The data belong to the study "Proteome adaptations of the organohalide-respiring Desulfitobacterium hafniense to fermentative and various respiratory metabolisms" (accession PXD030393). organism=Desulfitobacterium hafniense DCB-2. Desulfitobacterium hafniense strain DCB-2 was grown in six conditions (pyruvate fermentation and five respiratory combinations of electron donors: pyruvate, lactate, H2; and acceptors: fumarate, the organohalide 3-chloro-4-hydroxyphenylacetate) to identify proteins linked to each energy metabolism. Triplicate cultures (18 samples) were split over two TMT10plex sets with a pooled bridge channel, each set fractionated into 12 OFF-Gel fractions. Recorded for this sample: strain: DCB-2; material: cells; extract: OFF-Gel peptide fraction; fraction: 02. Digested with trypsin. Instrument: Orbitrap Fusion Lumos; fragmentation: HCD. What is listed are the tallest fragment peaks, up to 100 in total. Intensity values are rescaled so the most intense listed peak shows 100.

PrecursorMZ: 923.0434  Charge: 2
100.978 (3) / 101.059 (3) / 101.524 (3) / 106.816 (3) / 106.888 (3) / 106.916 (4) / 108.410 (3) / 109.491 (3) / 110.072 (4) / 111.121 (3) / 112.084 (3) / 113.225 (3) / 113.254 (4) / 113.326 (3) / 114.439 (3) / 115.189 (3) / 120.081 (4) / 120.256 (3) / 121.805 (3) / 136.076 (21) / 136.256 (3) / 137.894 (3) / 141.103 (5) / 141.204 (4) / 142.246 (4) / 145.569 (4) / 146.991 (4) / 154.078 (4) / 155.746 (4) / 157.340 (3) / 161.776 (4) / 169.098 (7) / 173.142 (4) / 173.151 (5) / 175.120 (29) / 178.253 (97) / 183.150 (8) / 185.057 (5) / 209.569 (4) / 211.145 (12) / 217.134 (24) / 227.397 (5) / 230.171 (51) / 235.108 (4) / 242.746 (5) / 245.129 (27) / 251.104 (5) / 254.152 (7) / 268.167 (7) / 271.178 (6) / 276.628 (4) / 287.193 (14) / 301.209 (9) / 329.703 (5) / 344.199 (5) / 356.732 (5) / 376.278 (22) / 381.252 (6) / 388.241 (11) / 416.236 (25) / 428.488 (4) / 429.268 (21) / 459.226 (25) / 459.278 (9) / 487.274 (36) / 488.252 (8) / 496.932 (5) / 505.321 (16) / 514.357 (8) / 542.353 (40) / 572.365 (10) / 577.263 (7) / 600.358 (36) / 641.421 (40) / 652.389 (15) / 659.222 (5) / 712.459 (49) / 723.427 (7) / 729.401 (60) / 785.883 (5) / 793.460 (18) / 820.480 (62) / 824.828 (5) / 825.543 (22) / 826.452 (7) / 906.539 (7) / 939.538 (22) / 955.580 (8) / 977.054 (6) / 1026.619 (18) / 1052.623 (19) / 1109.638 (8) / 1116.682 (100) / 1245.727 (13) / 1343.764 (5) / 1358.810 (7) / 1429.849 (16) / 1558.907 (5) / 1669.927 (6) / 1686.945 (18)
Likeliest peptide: [TMT6plex]-GEALEPLIGYATLLR, probability 99%
Molecular formula: C82[13C]4H142N19[15N]O24 | Calculated mass: 1844.0610 Da | Bonds covered: 10 of 14 | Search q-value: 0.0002 | Neutral mass: 1844.072 Da
Peak annotations: 175.120 y1; 793.460 y7; 906.539 y8; 1116.682 y10; 1245.727 y11; 1358.810 y12; 1429.849 y13; 287.193 b1; 416.236 b2; 487.274 b3; 600.358 b4; 729.401 b5; 826.452 b6; 939.538 b7; 1052.623 b8; 1109.638 b9; 271.178 y2-NH3; 388.241 a2; 459.278 a3; 572.365 a4; 381.252 int. PLIG; 136.076 immonium Y; 230.171 tag ion